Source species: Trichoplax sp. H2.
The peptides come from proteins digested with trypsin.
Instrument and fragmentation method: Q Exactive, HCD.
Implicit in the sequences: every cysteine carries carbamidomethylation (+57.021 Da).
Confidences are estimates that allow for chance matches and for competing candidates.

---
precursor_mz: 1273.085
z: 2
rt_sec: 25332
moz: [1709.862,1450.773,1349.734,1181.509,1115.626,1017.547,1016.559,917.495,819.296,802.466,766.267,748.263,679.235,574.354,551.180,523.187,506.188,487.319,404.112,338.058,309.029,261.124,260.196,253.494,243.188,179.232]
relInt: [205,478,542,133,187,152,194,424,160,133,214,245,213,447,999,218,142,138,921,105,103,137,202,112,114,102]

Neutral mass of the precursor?
Taking the proton mass 1.00728 off the m/z and then multiplying by 2 gives 2544.155 Da.

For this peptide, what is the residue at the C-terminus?
The residue is lysine (K).

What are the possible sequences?
1) [+42.0106]-MDDFQSAEETSFVVDEVSNIIK, 99%

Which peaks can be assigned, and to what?
b4 551.180; b3 404.112; y12 1349.734; y13 1450.773; y5 574.354; y8 917.495; b6-H2O 748.263; a4 523.187; b6 766.267; b5 679.235; y2 260.196; y9 1016.559; y10 1115.626; b7-H2O 819.296; int(DDFQ) 506.188; y4 487.319; y7 802.466

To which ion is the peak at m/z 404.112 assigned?
m/z 404.112: b3, the first 3 residues (MDD), charge 1+.

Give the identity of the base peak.
Identity of m/z 551.180: b4 - the first 4 residues (MDDF), charge 1+.

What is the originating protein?
Dynein light chain Tctex-type 1 (TRIADDRAFT_36024, B3RYC2, Trichoplax adhaerens), residues 1 to 22.